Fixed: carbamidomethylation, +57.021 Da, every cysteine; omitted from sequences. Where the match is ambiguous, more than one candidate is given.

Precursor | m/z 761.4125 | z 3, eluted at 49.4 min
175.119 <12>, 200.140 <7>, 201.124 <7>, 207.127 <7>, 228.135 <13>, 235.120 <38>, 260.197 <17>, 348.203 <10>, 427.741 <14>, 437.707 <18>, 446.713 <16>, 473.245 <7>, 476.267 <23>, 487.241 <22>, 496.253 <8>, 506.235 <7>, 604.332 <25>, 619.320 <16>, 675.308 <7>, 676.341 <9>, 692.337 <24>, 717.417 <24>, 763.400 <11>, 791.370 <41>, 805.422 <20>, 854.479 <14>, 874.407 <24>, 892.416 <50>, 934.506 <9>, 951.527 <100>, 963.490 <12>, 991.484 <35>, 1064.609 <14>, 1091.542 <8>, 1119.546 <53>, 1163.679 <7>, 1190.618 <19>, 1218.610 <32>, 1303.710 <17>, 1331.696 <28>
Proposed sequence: RGEYLGDTVQVIPHITNEIK (prob. 99%)
PTMs: none | Molecular formula: C101H164N28O32 | Calculated monoisotopic mass: 2281.2066 Da | Precursor error: +4.0 ppm | Share of listed intensity explained: 91% | Bond coverage: 13 of 19 | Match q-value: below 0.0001 | Source protein: CTP synthase (pyrG, A0ABY6I309) | Measured neutral mass: 2281.216 Da
Identified fragments:
- 260.197: y2
- 604.332: y5
- 717.417: y6
- 854.479: y7
- 427.741: y7(2+)
- 951.527: y8
- 476.267: y8(2+)
- 1064.609: y9
- 1163.679: y10
- 506.235: b4
- 619.320: b5
- 676.341: b6
- 791.370: b7
- 892.416: b8
- 446.713: b8(2+)
- 991.484: b9
- 1119.546: b10
- 1218.610: b11
- 1331.696: b12
- 934.506: y8-NH3
- 874.407: b8-H2O
- 437.707: b8-H2O(2+)
- 487.241: b9-H2O(2+)
- 963.490: a9
- 1091.542: a10
- 1190.618: a11
- 1303.710: a12
- 200.140: int. VQ-CO
- 201.124: int. TV
- 228.135: int. VQ
- 235.120: int. PH
- 348.203: int. IPH
- 692.337: int. PHITNE

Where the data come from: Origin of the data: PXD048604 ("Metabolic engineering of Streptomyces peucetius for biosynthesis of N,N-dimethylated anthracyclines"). Sample source (organism): Streptomyces peucetius subsp. caesius. The sample was digested using trypsin. The mass spectrometer used was Q Exactive HF, with HCD as the fragmentation method.